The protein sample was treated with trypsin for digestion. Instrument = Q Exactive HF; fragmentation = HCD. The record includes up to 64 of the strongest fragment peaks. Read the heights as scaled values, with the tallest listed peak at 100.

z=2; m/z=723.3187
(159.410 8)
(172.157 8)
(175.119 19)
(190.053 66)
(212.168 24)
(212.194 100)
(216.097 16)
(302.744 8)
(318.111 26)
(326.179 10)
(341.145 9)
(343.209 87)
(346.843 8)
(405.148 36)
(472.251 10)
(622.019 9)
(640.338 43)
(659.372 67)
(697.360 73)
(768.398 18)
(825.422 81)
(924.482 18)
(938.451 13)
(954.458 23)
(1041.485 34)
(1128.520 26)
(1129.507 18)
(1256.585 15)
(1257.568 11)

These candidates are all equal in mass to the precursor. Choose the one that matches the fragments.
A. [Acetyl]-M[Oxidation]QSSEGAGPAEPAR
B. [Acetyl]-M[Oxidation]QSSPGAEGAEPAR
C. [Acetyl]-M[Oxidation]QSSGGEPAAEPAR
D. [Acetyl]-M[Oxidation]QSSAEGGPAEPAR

The peptide is [Acetyl]-M[Oxidation]QSSEGAGPAEPAR (A).

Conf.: 99%
Peak labels: 175.119 [y(1)] | 190.053 [b(1)] | 216.097 [int QS] | 318.111 [b(2)] | 326.179 [y(3)-NH3] | 341.145 [b(3)-CH4SO] | 343.209 [y(3)] | 405.148 [b(3)] | 472.251 [y(4)] | 640.338 [y(6)] | 697.360 [y(7)] | 768.398 [y(8)] | 825.422 [y(9)] | 954.458 [y(10)] | 1041.485 [y(11)] | 1128.520 [y(12)] | 1256.585 [y(13)]